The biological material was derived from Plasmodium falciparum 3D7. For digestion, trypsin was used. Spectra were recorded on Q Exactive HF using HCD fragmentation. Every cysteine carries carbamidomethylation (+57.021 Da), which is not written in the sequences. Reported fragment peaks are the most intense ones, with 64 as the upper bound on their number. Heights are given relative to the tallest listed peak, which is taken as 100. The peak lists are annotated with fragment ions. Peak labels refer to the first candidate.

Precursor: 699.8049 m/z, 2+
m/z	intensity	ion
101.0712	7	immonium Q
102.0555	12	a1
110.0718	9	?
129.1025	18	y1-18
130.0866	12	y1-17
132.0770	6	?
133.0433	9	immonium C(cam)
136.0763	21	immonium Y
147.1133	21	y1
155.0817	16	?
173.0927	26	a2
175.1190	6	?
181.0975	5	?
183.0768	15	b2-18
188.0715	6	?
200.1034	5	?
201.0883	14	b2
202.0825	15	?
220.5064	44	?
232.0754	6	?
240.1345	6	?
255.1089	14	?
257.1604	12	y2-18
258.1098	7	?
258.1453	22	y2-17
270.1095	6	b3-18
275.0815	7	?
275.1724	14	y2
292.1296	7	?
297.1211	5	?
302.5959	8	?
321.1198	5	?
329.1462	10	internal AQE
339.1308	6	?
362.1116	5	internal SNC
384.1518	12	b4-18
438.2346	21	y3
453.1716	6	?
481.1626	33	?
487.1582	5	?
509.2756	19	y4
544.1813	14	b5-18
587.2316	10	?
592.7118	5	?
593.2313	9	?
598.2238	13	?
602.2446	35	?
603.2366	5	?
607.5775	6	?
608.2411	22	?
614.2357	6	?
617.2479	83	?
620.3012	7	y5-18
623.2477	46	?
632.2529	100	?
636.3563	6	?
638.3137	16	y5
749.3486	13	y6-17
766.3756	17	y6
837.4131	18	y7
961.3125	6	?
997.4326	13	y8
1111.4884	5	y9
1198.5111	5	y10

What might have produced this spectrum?
EASNCAQEAYQK (confidence 99%)

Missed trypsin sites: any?
Count: 0.

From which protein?
14-3-3 protein I (14-3-3I, C0H4V6), residues 155 to 166.